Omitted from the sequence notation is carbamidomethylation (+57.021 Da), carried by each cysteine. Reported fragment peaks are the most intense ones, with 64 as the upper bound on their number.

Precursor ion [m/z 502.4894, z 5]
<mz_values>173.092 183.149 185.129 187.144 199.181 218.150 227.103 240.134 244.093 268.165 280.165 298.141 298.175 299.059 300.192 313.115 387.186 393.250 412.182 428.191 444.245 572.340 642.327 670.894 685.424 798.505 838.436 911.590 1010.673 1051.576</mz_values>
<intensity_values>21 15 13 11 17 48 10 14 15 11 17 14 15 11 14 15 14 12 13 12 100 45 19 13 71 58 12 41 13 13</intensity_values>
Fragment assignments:
- y4, 444.245
- y6, 685.424
- y7, 798.505
- y2, 218.150
- y5, 572.340
- y8, 911.590
- internal-TA, 173.092
- internal-PLSLCA, 642.327
- internal-PLS-H2O, 280.165
- internal-PLS, 298.175
- internal-DQ, 244.093
- b3, 240.134
- internal-SVL, 300.192
- internal-PEA, 298.141
- internal-TAVD, 387.186
- y12++, 670.894
- internal-AL, 185.129
- internal-PE, 227.103
Leading candidate: AAPLSLCALTAVDQSVLLLKPEAK [highly likely]
Modified residues: only the fixed ones | Formula: C112H194N28O34S | Calculated mass: 2507.4033 Da | Precursor mass error: +2.9 ppm | Intensity explained: 78% | Backbone bonds with an ion: 8 of 23 | Precursor neutral mass: 2507.411 Da | Stretches of unproven order: A1-P3, L4-V12, D13-V16, P21-E22, A23-K24

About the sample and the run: Enzymatic digestion was performed using trypsin. Mass spectrometer used: Q Exactive Plus.